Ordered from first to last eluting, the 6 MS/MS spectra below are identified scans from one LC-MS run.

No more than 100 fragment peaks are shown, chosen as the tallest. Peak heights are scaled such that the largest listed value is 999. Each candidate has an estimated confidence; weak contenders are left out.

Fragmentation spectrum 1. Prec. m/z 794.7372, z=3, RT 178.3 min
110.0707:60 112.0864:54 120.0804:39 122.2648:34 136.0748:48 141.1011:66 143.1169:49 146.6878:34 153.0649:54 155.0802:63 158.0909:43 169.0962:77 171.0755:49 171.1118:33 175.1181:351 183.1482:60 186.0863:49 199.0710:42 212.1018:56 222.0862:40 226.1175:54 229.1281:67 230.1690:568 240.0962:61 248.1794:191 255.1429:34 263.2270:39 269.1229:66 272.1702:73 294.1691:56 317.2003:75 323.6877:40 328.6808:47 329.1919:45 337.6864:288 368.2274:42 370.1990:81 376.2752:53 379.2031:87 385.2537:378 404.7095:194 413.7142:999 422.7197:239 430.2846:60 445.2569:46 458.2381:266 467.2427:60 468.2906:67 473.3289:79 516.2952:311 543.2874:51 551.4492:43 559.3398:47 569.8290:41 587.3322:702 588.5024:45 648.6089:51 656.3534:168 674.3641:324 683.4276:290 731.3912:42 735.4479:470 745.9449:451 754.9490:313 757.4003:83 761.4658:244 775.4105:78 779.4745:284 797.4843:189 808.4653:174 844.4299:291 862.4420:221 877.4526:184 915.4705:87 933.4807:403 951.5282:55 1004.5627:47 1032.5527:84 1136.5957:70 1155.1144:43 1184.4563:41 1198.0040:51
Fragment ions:
y1 +R: 175.12
y3 +PL: 385.25
y7: 877.45
b3 +(+229.16)-GGT: 445.26
b4 +A: 516.30
b5 +A: 587.33
b6 +S: 674.36
b7 +T: 775.41
b8 +S: 862.44
b9 +A: 933.48
b10 +V: 1032.55
y1-NH3: 158.09
y3-NH3: 368.23
y4-H3PO4: 468.29
y7-H3PO4: 779.47
b6-H2O: 656.35
b7-H2O: 757.40
b8-H2O: 844.43
b9-H2O: 915.47
a5: 559.34
internal-AGG: 186.09
immonium R-NH3: 112.09
cleaved tag: 230.17
Match: (+229.16)-GGTAASTSAVAGGATDPLTT(+79.97)PLR with an M+1 precursor [0.95]
Theoretical neutral mass: 2380.1838 Da | Source protein: IQCH-like ATP-grasp domain-containing protein (CHLRE_10g440950v5, A0A2K3DAH7) | Protein positions: 709-731 | Organism: Chlamydomonas reinhardtii | Residues whose order the peaks leave open: G1-T3, A11-D16, P17-T20, P21-L22

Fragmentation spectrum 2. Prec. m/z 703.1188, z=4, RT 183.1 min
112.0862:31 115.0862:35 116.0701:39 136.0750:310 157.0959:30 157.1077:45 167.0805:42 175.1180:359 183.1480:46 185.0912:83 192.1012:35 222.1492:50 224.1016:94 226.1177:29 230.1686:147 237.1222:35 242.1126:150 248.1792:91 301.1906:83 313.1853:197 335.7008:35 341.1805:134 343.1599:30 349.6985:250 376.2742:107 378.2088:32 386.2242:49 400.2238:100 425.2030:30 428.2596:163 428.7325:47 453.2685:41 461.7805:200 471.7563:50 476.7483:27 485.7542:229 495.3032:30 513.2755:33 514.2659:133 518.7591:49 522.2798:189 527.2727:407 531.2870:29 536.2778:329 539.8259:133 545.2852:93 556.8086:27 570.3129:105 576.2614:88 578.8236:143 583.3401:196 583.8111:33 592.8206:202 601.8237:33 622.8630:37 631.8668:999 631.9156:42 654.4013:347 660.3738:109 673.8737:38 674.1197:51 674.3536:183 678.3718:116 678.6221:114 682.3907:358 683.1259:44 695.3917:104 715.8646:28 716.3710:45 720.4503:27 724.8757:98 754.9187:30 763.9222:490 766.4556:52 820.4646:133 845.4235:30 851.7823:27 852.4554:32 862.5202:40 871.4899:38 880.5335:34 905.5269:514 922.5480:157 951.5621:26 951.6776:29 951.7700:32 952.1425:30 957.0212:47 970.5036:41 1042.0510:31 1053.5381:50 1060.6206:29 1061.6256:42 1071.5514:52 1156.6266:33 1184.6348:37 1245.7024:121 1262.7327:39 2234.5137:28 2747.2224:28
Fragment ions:
y1 +R: 175.12
y4 +PGV: 428.26
y8: 922.55
y8²⁺: 461.78
y10²⁺ +GV: 539.83
y11²⁺ +S: 583.34
y12 +P: 1262.73
y12²⁺: 631.87
y13²⁺ +T: 682.39
y14²⁺ +Y: 763.92
y15²⁺ +L: 820.46
b2²⁺ +(+229.16)-RG: 222.15
y1-H2O: 157.11
y6-NH3: 695.39
y8-NH3: 905.53
y8-NH3²⁺: 453.27
y10-NH3: 1061.63
y12-NH3: 1245.70
y12-H2O²⁺: 622.86
y13-NH3²⁺: 673.87
y14-H2O²⁺: 754.92
b4-H3PO4²⁺: 349.70
b5-H3PO4²⁺: 400.22
b6-H3PO4²⁺: 428.73
b7-H3PO4: 970.50
b7-H3PO4²⁺: 485.75
b8-H3PO4: 1071.55
b8-H3PO4²⁺: 536.28
b8-H2O²⁺: 576.26
b9-H3PO4: 1184.63
b9-H3PO4²⁺: 592.82
b10-H3PO4²⁺: 674.35
b11-H3PO4²⁺: 724.88
b14-H3PO4²⁺: 845.42
precursor-H3PO4⁴⁺: 678.37
internal-GV: 157.10
internal-PS-H2O: 167.08
internal-PS: 185.09
internal-PSG-H2O: 224.10
internal-PSG: 242.11
internal-PSGV: 341.18
internal-TPSG: 343.16
internal-PIQR: 495.30
immonium R-NH3: 112.09
immonium Y: 136.08
cleaved tag: 230.17
precursor-H3PO4⁴⁺+i: 678.62
Match: (+229.16)-RGWS(+79.97)TGNTLYTPSGVPIQRPGVR with an M+1 precursor [0.95] / (+229.16)-RGWST(+79.97)GNTLYTPSGVPIQRPGVR with an M+1 precursor [0.05]
Theoretical neutral mass: 2807.4435 Da | Source protein: Pyruvate kinase (CHLRE_05g234700v5, A0A2K3DST4) | Protein positions: 676-698 | Organism: Chlamydomonas reinhardtii | Residues whose order the peaks leave open: R1-G2, W3-T8, G14-V15, P16-R19, P20-V22

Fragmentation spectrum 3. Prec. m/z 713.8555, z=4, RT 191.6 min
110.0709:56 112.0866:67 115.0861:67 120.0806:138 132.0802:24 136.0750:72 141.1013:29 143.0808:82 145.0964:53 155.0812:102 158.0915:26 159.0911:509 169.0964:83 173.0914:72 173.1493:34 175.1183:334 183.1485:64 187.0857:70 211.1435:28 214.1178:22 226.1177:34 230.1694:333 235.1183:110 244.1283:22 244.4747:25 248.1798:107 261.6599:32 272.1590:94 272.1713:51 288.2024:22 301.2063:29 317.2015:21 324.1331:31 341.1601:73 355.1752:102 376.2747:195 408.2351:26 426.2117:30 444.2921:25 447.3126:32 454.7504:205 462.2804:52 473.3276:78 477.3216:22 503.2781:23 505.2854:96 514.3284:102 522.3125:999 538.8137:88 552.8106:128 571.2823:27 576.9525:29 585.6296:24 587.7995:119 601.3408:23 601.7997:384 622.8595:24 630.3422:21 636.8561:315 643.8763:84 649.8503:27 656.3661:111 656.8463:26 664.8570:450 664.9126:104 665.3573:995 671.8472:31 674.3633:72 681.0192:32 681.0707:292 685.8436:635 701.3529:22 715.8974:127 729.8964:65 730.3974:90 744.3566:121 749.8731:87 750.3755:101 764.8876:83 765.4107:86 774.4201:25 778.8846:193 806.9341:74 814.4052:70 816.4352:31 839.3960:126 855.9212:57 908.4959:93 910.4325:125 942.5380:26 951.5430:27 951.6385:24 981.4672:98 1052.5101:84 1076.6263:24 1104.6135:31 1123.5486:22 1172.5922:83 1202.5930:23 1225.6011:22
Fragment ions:
y1 +R: 175.12
y2 +L: 288.20
y4 +PH: 522.31
y4²⁺: 261.66
y7 +SDD: 839.40
y8 +A: 910.43
y9 +A: 981.47
y10 +A: 1052.51
y11 +A: 1123.55
b2 +(+229.16)-QR: 514.33
b8: 1202.59
b8²⁺: 601.80
b10²⁺ +PA: 685.84
b11²⁺ +W: 778.88
b12²⁺ +A: 814.41
y1-NH3: 158.09
y3-NH3: 408.24
y4-NH3: 505.29
b6-H3PO4: 908.50
b6-H3PO4²⁺: 454.75
b7-H3PO4²⁺: 503.28
b8-H3PO4: 1104.61
b8-H3PO4²⁺: 552.81
b9-H3PO4²⁺: 601.34
b10-H3PO4²⁺: 636.86
b11-H3PO4²⁺: 729.90
b12-H3PO4²⁺: 765.41
b13-H2O²⁺: 855.92
internal-AA-CO: 115.09
internal-PA-CO: 141.10
internal-AA: 143.08
internal-AT-CO: 145.10
internal-AT-H2O: 155.08
internal-PA: 169.10
internal-AT: 173.09
internal-AAA: 214.12
internal-ATA-H2O: 226.12
internal-PH: 235.12
internal-ATA: 244.13
internal-PAW: 355.18
internal-PAWA: 426.21
immonium H: 110.07
immonium R-NH3: 112.09
immonium W: 159.09
cleaved tag: 230.17
b11-H3PO4²⁺+i: 730.40
Match: (+229.16)-QRPPMS(+79.97)PVPAWATAAAASDDPHLR with an M+1 precursor [0.99]
Theoretical neutral mass: 2850.3839 Da | Source protein: EF-hand domain-containing protein (CHLRE_16g652400v5, A0A2K3CSY2) | Protein positions: 2557-2580 | Organism: Chlamydomonas reinhardtii | Residues whose order the peaks leave open: Q1-R2, P3-V8, P9-A10, S18-D20, P21-H22

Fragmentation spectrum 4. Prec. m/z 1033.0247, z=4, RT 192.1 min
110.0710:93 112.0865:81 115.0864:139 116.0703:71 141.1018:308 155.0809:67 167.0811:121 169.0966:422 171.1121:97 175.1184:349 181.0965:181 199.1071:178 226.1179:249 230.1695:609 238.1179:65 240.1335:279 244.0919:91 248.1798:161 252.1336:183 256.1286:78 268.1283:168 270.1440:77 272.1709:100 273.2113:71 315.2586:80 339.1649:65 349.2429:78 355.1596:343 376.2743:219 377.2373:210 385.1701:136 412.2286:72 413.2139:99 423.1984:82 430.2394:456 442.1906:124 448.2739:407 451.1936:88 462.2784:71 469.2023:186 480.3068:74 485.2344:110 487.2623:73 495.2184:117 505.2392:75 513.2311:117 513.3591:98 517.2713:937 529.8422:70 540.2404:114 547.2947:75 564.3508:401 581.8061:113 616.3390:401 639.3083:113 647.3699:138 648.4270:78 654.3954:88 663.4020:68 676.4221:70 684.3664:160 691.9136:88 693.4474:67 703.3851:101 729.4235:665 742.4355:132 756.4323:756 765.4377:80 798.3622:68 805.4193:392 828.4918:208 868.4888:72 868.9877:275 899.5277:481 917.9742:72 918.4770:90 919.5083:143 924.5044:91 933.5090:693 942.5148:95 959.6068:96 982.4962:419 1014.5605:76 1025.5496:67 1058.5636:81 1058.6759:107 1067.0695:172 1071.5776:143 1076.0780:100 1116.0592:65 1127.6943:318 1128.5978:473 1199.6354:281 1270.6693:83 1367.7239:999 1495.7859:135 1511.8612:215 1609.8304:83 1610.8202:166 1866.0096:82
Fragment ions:
y1 +R: 175.12
y4 +PAS: 430.24
y5 +S: 517.27
y6 +V: 616.34
y7 +L: 729.42
y8 +V: 828.49
y9 +A: 899.53
y10 +D: 1014.56
y11 +G: 1071.58
y12 +G: 1128.60
y13 +A: 1199.64
y14 +A: 1270.67
y15 +P: 1367.72
y15²⁺: 684.37
y17 +GA: 1495.79
y18 +N(+0.98): 1610.82
b1 +(+229.16)-F: 377.24
b2 +A: 448.27
b5 +PGK(+229.16): 959.61
b5²⁺: 480.31
b6 +V: 1058.68
b6²⁺: 529.84
b11: 1609.83
b11²⁺: 805.42
b13²⁺ +PQ: 917.97
b14²⁺ +E: 982.50
y4-H2O: 412.23
y4-NH3: 413.21
b7-H3PO4: 1127.69
b7-H3PO4²⁺: 564.35
b9-H3PO4²⁺: 663.40
b9-H2O²⁺: 703.39
b10-H3PO4²⁺: 691.91
b11-H3PO4: 1511.86
b11-H3PO4²⁺: 756.43
b13-H3PO4²⁺: 868.99
b14-H3PO4: 1866.01
b14-H3PO4²⁺: 933.51
b16-H3PO4²⁺: 1025.55
b17-H3PO4²⁺: 1076.08
b17-H2O²⁺: 1116.06
a1: 349.24
internal-AP-CO: 141.10
internal-PG: 155.08
internal-AP: 169.10
internal-AV: 171.11
internal-PT-H2O: 181.10
internal-PT: 199.11
internal-PQ: 226.12
internal-PTG-H2O: 238.12
internal-APA: 240.13
internal-AN(+0.98)G: 244.09
internal-PTA-H2O: 252.13
internal-PTG: 256.13
internal-PTA: 270.14
internal-EPQ: 355.16
internal-PTGE: 385.17
internal-QEPS: 442.19
internal-PAAGGD: 469.20
internal-PTAN(+0.98)GA: 513.23
immonium R-NH3: 112.09
cleaved tag: 230.17
b13²⁺+i: 918.48
Match: (+229.16)-FAPGK(+229.16)VS(+79.97)PTGEPQEPSTPTAN(+0.98)GAPAAGGDAVLVSPASR with an M+1 precursor [0.90]
Theoretical neutral mass: 4127.0618 Da | Source protein: Protein kinase domain-containing protein (CHLRE_17g700133v5, A0A2K3CNV4) | Protein positions: 148-185 | Organism: Chlamydomonas reinhardtii | Residues whose order the peaks leave open: P3-K5, S7-E11, P12-Q13, P15-A20, G22-A23, P35-S37

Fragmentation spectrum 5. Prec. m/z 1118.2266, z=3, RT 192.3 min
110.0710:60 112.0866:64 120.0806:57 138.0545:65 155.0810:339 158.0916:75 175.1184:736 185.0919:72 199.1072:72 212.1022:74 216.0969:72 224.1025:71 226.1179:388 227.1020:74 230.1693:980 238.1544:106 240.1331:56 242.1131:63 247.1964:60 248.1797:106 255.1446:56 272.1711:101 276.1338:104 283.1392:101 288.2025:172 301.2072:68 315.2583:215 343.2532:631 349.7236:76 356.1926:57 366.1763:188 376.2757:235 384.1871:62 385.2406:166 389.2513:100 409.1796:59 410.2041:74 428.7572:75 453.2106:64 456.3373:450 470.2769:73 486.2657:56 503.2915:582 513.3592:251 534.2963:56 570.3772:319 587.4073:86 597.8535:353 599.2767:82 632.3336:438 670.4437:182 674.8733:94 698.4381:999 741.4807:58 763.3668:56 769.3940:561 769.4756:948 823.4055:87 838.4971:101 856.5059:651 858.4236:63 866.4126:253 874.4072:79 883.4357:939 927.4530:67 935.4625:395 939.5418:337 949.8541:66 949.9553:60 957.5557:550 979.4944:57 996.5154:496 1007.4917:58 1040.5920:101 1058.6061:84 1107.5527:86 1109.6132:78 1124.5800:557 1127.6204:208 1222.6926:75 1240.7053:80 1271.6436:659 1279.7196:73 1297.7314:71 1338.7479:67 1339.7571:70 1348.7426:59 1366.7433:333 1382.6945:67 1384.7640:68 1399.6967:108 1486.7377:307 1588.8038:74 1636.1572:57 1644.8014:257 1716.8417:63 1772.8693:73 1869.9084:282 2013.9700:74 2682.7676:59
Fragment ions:
y1 +R: 175.12
y2 +L: 288.20
y3 +T: 389.25
y4 +N: 503.29
y5 +E: 632.33
y6 +H: 769.39
y7 +N: 883.44
y8 +I: 996.52
y9 +Q: 1124.58
y10 +F: 1271.64
y11 +Q: 1399.70
y12 +S: 1486.74
y14 +GT: 1644.80
y15²⁺ +A: 858.42
y16 +G: 1772.87
y17 +P: 1869.91
y17²⁺: 935.46
y19 +GS: 2013.97
y19²⁺: 1007.49
b1 +(+229.16)-L: 343.25
b2 +I: 456.34
b3 +G: 513.36
b4 +G: 570.38
b5 +Q: 698.44
b6 +A: 769.48
b7 +S: 856.51
b8 +T: 957.56
b9 +T: 1058.61
y1-NH3: 158.09
y4-NH3: 486.27
y7-NH3: 866.41
y8-NH3: 979.49
y9-NH3: 1107.55
b7-H2O: 838.50
b8-H2O: 939.54
b9-H2O: 1040.59
b10-H3PO4: 1127.62
b11-H3PO4: 1240.71
b12-H3PO4: 1297.73
b13-H3PO4: 1384.76
a1: 315.26
a5: 670.44
a6: 741.48
internal-PG: 155.08
internal-SP: 185.09
internal-SQ: 216.10
internal-GSP-H2O: 224.10
internal-PGA: 226.12
internal-GSP: 242.11
internal-QF: 276.13
internal-PGAG: 283.14
internal-QIN: 356.19
internal-PGAGT: 384.19
immonium H: 110.07
immonium R-NH3: 112.09
immonium F: 120.08
cleaved tag: 230.17
Match: (+229.16)-LIGGQASTTS(+79.97)LGSPGAGTSQFQINHENTLR with an M+1 precursor [0.85] / (+229.16)-LIGGQASTTSLGS(+79.97)PGAGTSQFQINHENTLR with an M+1 precursor [0.15]
Theoretical neutral mass: 3350.6459 Da | Source protein: Uncharacterized protein (CHLRE_12g531800v5, A8IVW2) | Protein positions: 14-43 | Organism: Chlamydomonas reinhardtii | Residues whose order the peaks leave open: S10-L11, G12-S13, G17-T18

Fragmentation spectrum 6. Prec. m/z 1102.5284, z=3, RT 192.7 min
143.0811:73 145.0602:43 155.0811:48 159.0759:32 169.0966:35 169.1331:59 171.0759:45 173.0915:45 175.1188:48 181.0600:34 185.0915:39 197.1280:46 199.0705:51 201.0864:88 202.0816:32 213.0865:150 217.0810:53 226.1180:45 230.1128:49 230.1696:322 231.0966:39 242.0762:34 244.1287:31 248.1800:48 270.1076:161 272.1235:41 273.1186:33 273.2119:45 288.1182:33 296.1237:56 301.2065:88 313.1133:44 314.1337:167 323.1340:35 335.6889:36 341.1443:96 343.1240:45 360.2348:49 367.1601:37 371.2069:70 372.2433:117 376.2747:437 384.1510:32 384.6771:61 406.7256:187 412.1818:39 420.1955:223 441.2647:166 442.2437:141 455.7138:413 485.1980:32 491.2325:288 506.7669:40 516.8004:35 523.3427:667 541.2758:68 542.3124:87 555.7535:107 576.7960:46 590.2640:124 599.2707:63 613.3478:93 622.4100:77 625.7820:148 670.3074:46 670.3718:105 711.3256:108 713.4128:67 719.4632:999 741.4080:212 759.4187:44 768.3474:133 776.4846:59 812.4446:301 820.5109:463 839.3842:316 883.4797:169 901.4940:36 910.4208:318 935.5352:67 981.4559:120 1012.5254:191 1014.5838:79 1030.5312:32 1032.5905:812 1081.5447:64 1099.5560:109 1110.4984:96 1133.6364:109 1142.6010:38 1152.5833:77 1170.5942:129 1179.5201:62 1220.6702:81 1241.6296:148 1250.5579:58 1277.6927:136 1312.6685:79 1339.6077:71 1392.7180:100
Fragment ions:
y1 +K(+229.16): 376.27
y2 +F: 523.34
y3 +V: 622.41
y4 +P: 719.46
y4²⁺: 360.23
y5 +T: 820.51
y6 +D: 935.54
y7 +P: 1032.59
y7²⁺: 516.80
y8 +T: 1133.64
y9 +S: 1220.67
y10 +G: 1277.69
y11 +N(+0.98): 1392.72
b1 +(+229.16)-A: 301.21
b2 +A: 372.24
b5 +S(+79.97)TA: 711.33
b6 +G: 768.35
b7 +A: 839.38
b8 +A: 910.42
b9 +A: 981.46
b10 +E: 1110.50
b13 +SAA: 1339.61
y7-H2O: 1014.58
b3-H3PO4: 441.26
b4-H3PO4: 542.31
b5-H3PO4: 613.35
b6-H3PO4: 670.37
b7-H3PO4: 741.41
b8-H3PO4: 812.44
b9-H3PO4: 883.48
b10-H3PO4: 1012.53
b11-H3PO4: 1099.56
b11-H2O: 1179.52
b12-H3PO4: 1170.59
b12-H2O: 1250.56
b13-H3PO4: 1241.63
b14-H3PO4: 1312.67
a1: 273.21
internal-AA: 143.08
internal-SG: 145.06
internal-TA-H2O: 155.08
internal-SA: 159.08
internal-PV-CO: 169.13
internal-TA: 173.09
internal-PD-CO: 185.09
internal-PV: 197.13
internal-ES-H2O: 199.07
internal-AE: 201.09
internal-SGG: 202.08
internal-PD: 213.09
internal-ES: 217.08
internal-AAT-H2O: 226.12
internal-TAG: 230.11
internal-TE: 231.10
internal-AAT: 244.13
internal-AES-H2O: 270.11
internal-AAE: 272.12
internal-SGGA: 273.12
internal-AES: 288.12
internal-TPD-H2O: 296.12
internal-TPD: 314.13
cleaved tag: 230.17
Match: (+229.16)-AAS(+79.97)TAGAAAESAAATESGGAN(+0.98)GSTPDTPVFK(+229.16) with an M+1 precursor [0.90]
Theoretical neutral mass: 3303.5550 Da | Source protein: Uncharacterized protein (CHLRE_06g308000v5, A0A2K3DRH4) | Protein positions: 695-725 | Organism: Chlamydomonas reinhardtii | Residues whose order the peaks leave open: S3-A5, S11-A13, A14-A20

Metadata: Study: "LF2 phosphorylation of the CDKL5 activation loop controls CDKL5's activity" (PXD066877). This sample is of Chlamydomonas reinhardtii origin. Flagella proteins separated by SDS-PAGE, in-gel trypsin digestion, TMT 6-plex labelling, high-pH reversed-phase fractionation (8 fractions) or Fe-NTA phosphopeptide enrichment; nanoLC C18 on Q Exactive Plus or Orbitrap Fusion. Experimental condition: method: TMT 6-plex, Q Exactive Plus. Proteolysis was carried out with trypsin. Precursor fragmentation: HCD.